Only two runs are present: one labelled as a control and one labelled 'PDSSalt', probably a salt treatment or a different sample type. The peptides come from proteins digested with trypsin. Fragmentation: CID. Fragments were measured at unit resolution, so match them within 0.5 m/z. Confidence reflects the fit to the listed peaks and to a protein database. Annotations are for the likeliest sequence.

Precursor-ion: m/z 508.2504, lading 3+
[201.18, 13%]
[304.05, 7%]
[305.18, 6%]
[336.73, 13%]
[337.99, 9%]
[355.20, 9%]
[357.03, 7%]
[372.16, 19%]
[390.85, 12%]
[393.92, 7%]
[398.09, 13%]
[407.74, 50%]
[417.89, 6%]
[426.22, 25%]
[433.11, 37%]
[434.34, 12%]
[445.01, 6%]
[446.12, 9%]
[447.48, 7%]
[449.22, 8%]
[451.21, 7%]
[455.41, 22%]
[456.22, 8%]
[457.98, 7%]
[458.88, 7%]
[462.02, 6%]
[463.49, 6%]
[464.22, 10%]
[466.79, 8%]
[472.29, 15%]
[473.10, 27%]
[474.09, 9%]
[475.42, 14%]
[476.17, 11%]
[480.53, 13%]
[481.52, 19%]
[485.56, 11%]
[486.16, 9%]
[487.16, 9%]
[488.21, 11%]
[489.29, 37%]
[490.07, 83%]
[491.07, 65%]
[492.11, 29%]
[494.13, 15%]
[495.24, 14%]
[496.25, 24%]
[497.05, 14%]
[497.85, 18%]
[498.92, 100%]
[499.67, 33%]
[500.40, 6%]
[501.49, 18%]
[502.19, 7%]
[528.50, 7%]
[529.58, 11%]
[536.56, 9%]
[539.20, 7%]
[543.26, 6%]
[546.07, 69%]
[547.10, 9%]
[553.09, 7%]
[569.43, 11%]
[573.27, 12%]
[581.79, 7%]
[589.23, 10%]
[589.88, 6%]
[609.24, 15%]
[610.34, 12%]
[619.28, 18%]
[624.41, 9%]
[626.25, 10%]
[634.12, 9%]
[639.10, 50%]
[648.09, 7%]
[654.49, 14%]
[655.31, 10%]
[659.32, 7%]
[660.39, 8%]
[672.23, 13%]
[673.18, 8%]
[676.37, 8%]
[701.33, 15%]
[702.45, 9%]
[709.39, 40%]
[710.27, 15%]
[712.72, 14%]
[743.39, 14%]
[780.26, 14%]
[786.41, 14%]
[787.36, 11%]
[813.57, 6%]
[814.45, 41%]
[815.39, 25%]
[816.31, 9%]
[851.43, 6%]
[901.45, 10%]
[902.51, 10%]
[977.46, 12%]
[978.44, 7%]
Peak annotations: 304.05 = y2, 433.11 = y3, 709.39 = y5, 780.26 = y6, 390.85 = y6^2+, 851.43 = y7, 426.22 = y7^2+, 573.27 = b6, 672.23 = b7, 336.73 = b7^2+, 743.39 = b8, 372.16 = b8^2+, 814.45 = b9, 407.74 = b9^2+, 977.46 = b10, 489.29 = b10^2+, 546.07 = y4 or b11^2+, 710.27 = y5 M+1, 815.39 = b9 M+1, 978.44 = b10 M+1
Possible sequences: {"VDSN[+0.9840]GVVAAYLEER": "85%"}
Elemental formula: C65H103N17O25
Calculated mass: 1521.7311 Da
Mass error: -1.1 ppm
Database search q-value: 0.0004
Precursor neutral mass: 1521.729 Da